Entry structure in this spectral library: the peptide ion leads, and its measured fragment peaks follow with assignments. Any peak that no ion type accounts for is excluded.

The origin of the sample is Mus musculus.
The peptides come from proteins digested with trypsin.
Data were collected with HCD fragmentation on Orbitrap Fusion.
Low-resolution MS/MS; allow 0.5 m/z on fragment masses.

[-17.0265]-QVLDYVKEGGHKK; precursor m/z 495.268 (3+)
129.15 47 y1-H2O
136.01 29 imm Y
183.03 62 a2
211.07 14 b2
235.19 15 y4++
392.32 31 y7++
439.22 12 b4
441.82 40 y8++
523.36 59 y9++
526.20 21 y5
580.98 100 y10++
637.41 57 y11++
655.32 24 y6
783.36 23 y7
784.27 14 y7 isotope
882.48 9 y8
P(correct): 99%

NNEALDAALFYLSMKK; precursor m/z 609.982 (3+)
129.14 50 y1-H2O
136.11 56 imm Y
201.03 45 a2
229.02 69 b2
258.09 29 y2-NH3
493.21 64 y4
577.40 34 y10-H2O++
586.31 37 y10++
644.16 42 y11++
735.97 52 y13++
769.35 83 y6
916.53 100 y7
917.48 40 y7 isotope
1029.57 84 y8
1030.55 36 y8 isotope
1100.74 50 y9
1286.69 50 y11
P(correct): 99%